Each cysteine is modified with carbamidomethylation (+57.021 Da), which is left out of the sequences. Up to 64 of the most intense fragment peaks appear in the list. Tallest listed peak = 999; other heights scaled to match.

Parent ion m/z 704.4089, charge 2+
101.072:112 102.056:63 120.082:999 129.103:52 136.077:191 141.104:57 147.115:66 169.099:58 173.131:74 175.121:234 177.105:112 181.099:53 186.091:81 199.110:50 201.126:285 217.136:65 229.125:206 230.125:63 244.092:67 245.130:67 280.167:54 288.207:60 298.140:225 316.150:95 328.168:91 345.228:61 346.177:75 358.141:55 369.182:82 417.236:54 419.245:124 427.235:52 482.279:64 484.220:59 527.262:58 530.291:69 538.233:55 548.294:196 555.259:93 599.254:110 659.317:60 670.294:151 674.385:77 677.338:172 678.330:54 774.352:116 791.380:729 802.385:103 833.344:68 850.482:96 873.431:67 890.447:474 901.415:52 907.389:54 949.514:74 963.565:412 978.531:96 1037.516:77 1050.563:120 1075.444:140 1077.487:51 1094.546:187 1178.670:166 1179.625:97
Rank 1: FPTVPGVYIVSTK
Assignment confidence: uncertain
Neutral mass: 1406.803 Da
Peak labels: 120.082 is imm. F, 129.103 is y1-H2O, 136.077 is imm. Y, 147.115 is y1, 217.136 is a2, 245.130 is b2, 328.168 is b3-H2O, 346.177 is b3, 417.236 is y4-NH3, 427.235 is b4-H2O, 482.279 is y9²⁺, 963.565 is y9

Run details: Organism of origin: Homo sapiens. The protease used was trypsin. The peptide ions were fragmented by HCD; the mass spectrometer was Q Exactive.